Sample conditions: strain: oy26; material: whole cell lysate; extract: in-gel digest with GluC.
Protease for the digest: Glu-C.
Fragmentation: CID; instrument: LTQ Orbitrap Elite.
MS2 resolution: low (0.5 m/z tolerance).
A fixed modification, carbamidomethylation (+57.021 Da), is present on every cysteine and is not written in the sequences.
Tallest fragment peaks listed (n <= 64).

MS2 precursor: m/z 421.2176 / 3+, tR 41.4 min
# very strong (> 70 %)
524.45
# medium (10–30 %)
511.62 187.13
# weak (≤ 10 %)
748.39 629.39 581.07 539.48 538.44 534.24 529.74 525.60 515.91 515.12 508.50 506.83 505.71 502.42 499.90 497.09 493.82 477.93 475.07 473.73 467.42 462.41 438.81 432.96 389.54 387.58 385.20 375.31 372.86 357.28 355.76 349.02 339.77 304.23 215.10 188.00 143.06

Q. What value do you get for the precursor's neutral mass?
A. The m/z less the proton mass (1.00728), all multiplied by 3, is 1260.631 Da.

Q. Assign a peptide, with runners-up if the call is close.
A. TLNGKTLDDRE, almost certain

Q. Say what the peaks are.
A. 524.45 -> y9++, 187.13 -> a2, 215.10 -> b2, 467.42 -> y8++, 581.07 -> y10++, 534.24 -> y4, 629.39 -> y5-H2O

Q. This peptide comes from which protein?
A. Single-stranded TG1-3 DNA-binding protein (tcg1, Q9HEQ9), residues 109 to 119.

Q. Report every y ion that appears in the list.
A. y4, y8, y9 and y10.

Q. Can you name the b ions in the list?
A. b2.